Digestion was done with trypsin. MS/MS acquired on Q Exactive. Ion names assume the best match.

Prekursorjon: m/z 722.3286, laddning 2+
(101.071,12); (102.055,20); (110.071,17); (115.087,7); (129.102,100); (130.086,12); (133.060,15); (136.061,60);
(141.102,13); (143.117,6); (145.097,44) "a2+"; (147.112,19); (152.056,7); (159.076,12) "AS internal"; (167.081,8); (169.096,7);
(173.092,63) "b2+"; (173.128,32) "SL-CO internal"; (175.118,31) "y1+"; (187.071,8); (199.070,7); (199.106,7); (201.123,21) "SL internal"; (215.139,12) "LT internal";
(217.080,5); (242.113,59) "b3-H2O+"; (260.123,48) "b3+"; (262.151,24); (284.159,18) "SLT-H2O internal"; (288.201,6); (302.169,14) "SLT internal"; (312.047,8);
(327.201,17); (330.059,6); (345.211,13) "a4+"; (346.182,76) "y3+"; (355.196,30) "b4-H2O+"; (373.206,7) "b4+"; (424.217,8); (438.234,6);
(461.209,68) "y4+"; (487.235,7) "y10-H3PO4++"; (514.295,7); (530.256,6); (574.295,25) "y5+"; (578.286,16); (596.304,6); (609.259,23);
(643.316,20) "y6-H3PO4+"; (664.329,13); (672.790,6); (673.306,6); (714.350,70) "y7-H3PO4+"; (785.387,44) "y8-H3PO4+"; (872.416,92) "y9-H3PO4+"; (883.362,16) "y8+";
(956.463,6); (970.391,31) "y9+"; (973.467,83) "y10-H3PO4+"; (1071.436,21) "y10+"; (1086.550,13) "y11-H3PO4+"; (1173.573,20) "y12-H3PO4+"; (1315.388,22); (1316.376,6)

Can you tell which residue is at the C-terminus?
R = arginine.

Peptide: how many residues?
Residue count: 14.

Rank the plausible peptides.
  TASLTSAAS(ph)IDGNR: almost certain